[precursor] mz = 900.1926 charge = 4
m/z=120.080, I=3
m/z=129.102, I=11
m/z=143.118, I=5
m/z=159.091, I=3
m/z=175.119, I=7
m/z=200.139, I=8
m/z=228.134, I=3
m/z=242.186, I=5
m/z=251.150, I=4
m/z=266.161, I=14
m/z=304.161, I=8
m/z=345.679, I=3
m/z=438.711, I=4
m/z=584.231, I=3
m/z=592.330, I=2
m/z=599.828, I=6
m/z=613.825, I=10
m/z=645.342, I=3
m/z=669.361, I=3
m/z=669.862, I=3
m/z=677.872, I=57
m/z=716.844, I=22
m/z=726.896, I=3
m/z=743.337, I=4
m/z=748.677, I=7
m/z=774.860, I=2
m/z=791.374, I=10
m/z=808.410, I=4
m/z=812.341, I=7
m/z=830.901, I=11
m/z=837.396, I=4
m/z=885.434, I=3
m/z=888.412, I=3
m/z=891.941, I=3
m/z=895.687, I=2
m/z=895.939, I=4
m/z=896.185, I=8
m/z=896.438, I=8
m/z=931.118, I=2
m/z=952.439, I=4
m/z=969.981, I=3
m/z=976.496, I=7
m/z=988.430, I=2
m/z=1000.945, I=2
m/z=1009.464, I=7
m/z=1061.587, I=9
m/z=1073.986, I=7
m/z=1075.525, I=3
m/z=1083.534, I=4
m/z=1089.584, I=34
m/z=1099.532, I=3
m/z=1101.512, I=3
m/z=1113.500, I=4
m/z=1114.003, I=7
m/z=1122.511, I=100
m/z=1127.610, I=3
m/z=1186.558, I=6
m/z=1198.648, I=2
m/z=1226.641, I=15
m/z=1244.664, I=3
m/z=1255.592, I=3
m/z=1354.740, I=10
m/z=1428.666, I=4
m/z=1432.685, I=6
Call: NLFNRYPALHKPENQDIDWGALEGETREER
Confidence in the match: near certain
Precursor mass error: +0.5 ppm | Backbone bonds with an ion: 17 of 29 | Protein match: Plastin-2 (LCP1, P13796) | Precursor neutral mass: 3596.741 Da | Order not shown by the fragments: N1-L2, F3-R5, P7-A8, I17-D18, W19-E23, G24-E25, T26-E28
Identified fragments: 120.08 (imm(F)); 159.09 (imm(W)); 175.12 (y1); 200.14 (a2); 228.13 (b2); 251.15 (int LH); 266.16 (int HK); 304.16 (y2); 345.68 (y5++); 438.71 (y7++); 584.23 (int PENQD); 613.83 (b10++); 645.34 (b5); 669.36 (b11-NH3++); 669.86 (b11-NH3++ isotope); 677.87 (b11++); 716.84 (y12++); 748.68 (y19+++); 791.37 (y20+++); 808.41 (b6); 830.90 (y14++); 888.41 (y15++); 895.69 (p-H2O++++); 895.94 (p-NH3++++); 896.19 (p-NH3++++ isotope); 896.44 (p-NH3++++ 2nd isotope); 952.44 (y16++); 976.50 (b8); 988.43 (y8-NH3); 1000.95 (y17-NH3++); 1009.46 (y17++); 1061.59 (a9); 1073.99 (y18++); 1083.53 (b18++); 1089.58 (b9); 1101.51 (y9-NH3); 1113.50 (y19-H2O++); 1114.00 (y19-NH3++); 1122.51 (y19++); 1186.56 (y20++); 1198.65 (a10); 1226.64 (b10); 1354.74 (b11); 1432.69 (y12)

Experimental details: This one is from Homo sapiens. Recorded for this sample: clinical group: histologically normal; time: adult; material: natural killer cells; extract: basic reversed-phase peptide fractionation; method: basic reversed-phase fractionation, LTQ Orbitrap Elite; fraction: 02. Spectra were acquired by HCD fragmentation.